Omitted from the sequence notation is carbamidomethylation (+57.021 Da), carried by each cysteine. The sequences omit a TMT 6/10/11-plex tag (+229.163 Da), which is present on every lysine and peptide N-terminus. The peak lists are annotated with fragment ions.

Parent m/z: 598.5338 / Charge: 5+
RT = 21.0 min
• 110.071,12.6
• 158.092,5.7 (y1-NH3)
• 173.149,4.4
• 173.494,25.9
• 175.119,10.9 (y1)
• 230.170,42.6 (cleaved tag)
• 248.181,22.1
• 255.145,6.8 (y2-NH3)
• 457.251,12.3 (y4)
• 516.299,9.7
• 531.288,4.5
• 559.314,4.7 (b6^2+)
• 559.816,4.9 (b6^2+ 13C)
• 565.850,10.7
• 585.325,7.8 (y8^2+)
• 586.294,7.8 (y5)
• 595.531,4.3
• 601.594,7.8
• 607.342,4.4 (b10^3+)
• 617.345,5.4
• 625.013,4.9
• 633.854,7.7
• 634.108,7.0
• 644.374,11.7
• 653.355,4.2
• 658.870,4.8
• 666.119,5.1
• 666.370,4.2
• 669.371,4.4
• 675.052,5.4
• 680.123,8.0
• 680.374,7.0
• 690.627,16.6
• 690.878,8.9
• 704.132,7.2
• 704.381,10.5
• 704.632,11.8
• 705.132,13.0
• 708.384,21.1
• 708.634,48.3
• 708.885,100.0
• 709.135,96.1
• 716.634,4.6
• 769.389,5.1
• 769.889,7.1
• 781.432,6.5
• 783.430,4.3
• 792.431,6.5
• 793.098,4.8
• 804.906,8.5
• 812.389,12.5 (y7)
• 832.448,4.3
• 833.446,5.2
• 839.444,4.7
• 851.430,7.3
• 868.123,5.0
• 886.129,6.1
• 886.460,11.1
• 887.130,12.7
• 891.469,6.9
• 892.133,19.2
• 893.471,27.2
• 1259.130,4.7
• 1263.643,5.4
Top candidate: SANKEESEKEKPEEQGPR
Probability correct: 0.90
Mods: only the fixed ones
Molecular formula: C116[13C]16H218N30[15N]4O43
Monoisotopic mass: 2987.6335 Da
Error: -0.3 ppm
Observed mass: 2987.633 Da
Residues the ladder does not order: S1-E6, S7-E10, P12-E13, Q15-P17

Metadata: Species: Sus scrofa domesticus. Digestion enzyme: trypsin. MS2 spectra: HCD, acquired on Orbitrap Fusion.